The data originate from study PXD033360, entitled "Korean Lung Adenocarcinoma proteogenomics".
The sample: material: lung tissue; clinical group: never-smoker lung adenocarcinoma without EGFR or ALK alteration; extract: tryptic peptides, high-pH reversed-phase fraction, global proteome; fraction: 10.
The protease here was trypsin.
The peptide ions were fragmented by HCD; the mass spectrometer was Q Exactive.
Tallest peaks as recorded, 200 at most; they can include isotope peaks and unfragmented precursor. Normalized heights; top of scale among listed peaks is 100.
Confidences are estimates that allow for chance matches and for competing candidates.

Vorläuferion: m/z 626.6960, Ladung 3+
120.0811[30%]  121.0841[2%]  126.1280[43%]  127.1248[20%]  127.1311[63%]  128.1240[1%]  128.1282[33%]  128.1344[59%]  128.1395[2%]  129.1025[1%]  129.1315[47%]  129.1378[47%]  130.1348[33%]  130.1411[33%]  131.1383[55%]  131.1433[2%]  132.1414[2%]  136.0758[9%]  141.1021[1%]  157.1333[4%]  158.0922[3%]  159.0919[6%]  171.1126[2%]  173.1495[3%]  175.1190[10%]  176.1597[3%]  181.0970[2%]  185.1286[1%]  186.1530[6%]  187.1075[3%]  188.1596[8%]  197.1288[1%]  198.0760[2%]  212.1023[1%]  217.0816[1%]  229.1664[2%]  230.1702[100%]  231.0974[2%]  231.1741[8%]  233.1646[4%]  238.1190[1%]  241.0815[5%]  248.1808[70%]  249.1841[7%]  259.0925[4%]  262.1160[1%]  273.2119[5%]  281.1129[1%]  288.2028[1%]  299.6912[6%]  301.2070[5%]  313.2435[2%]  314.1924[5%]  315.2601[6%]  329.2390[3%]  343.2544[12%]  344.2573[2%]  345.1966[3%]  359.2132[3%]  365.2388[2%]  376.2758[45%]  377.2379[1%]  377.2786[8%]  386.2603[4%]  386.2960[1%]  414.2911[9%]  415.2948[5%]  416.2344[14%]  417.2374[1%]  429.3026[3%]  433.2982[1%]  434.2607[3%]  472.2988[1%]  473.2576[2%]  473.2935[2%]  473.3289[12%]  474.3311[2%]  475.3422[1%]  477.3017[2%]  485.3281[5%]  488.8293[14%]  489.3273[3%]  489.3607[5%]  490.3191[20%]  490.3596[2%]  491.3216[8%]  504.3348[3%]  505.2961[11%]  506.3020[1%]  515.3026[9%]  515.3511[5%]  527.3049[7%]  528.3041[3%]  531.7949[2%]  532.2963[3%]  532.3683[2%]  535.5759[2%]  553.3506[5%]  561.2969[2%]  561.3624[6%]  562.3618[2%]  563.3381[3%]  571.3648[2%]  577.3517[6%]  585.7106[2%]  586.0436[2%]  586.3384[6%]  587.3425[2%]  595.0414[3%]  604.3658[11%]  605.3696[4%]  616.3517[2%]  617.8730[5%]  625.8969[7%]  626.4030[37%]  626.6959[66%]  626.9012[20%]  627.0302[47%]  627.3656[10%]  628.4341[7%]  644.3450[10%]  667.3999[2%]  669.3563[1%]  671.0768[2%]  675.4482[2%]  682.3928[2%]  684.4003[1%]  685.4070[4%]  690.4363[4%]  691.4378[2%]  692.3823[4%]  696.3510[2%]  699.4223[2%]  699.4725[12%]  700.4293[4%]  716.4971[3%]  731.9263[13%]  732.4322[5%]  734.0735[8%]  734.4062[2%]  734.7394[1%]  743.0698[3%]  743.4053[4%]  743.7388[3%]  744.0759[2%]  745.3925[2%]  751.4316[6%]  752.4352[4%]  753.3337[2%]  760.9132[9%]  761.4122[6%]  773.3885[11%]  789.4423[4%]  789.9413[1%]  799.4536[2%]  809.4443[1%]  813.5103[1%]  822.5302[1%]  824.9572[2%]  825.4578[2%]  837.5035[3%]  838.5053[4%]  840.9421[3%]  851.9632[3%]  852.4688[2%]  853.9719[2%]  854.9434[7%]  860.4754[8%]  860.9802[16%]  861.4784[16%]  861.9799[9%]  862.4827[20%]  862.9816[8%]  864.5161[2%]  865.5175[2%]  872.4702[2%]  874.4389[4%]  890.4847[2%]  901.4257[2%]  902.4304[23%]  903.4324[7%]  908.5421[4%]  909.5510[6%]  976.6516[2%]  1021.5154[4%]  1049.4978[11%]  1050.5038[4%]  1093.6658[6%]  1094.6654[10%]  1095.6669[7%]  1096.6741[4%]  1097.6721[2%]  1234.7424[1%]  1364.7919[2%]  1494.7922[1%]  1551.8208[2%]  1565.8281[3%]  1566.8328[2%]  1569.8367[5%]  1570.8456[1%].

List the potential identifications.
#1 [TMT6plex]-ADVEEEFLALRK[TMT6plex]: very strong, 99%

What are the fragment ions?
120.0811 [immonium F], 121.0841 [immonium F isotope], 126.1280 [reporter ion], 127.1248 [reporter ion], 127.1311 [reporter ion], 128.1240 [reporter ion], 128.1282 [reporter ion], 128.1344 [reporter ion], 128.1395 [reporter ion], 129.1315 [reporter ion], 129.1378 [reporter ion], 130.1348 [reporter ion], 130.1411 [reporter ion], 131.1383 [reporter ion], 131.1433 [reporter ion], 132.1414 [reporter ion isotope], 230.1702 [intact tag], 231.1741 [intact tag isotope], 273.2119 [a1], 301.2070 [b1], 376.2758 [y1], 377.2786 [y1 isotope], 416.2344 [b2], 417.2374 [b2 isotope], 488.8293 [y6++], 489.3273 [y6++ isotope], 515.3026 [b3], 515.3511 [y2-NH3], 553.3506 [y7++], 616.3517 [a4], 617.8730 [y8++], 626.6959 [precursor+++], 627.0302 [precursor+++ isotope], 627.3656 [precursor+++ 2nd isotope], 628.4341 [y3-NH3], 644.3450 [b4], 682.3928 [y9++], 699.4725 [y4-NH3], 716.4971 [y4], 731.9263 [y10++], 732.4322 [y10++ isotope], 745.3925 [a5], 773.3885 [b5], 789.4423 [y11++], 789.9413 [y11++ isotope], 874.4389 [a6], 902.4304 [b6], 903.4324 [b6 isotope], 976.6516 [y6], 1049.4978 [b7], 1050.5038 [b7 isotope], 1234.7424 [y8]